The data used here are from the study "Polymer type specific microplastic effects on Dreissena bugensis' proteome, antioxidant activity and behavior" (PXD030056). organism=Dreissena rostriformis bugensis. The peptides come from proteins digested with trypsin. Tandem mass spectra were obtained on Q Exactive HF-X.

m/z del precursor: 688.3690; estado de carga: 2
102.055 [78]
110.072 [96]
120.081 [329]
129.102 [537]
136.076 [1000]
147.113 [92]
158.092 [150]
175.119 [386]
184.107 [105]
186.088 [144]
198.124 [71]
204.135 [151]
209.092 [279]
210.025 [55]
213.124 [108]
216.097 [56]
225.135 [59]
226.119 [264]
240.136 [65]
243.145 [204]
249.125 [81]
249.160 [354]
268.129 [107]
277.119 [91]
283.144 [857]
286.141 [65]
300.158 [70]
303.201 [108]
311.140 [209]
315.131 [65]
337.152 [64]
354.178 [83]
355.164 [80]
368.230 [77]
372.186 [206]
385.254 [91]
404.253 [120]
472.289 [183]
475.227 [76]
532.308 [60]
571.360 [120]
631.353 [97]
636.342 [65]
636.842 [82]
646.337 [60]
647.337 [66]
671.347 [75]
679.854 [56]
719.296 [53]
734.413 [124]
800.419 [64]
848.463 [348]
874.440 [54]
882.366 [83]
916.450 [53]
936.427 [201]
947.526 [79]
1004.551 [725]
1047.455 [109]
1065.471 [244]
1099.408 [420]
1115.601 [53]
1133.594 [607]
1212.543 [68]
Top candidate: no reliable match